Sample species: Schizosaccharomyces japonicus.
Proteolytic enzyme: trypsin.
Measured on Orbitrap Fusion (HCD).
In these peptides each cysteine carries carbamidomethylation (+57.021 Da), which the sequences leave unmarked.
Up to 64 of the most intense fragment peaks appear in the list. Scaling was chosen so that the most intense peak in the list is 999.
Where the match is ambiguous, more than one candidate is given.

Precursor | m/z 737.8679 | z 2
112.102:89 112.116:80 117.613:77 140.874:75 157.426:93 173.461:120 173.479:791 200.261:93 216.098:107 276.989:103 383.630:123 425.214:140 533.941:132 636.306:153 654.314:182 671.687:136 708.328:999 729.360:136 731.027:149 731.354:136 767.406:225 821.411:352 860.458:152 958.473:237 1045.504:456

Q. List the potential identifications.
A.
1. SQTISHLPADYSR (prob. 99%)

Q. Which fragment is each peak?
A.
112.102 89 n/a
112.116 80 n/a
117.613 77 n/a
140.874 75 n/a
157.426 93 n/a
173.461 120 n/a
173.479 791 n/a
200.261 93 n/a
216.098 107 b2
276.989 103 n/a
383.630 123 n/a
425.214 140 y3
533.941 132 n/a
636.306 153 b6-H2O
654.314 182 b6
671.687 136 n/a
708.328 999 y6
729.360 136 precursor-NH3 2+
731.027 149 n/a
731.354 136 n/a
767.406 225 b7
821.411 352 y7
860.458 152 n/a
958.473 237 y8
1045.504 456 y9

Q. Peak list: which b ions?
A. b2, b6 and b7.

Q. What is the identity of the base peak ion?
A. m/z 708.328 is identified as y6, representing the last 6 residues (PADYSR), charge 1+.

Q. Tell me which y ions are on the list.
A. y3, y6, y7, y8 and y9.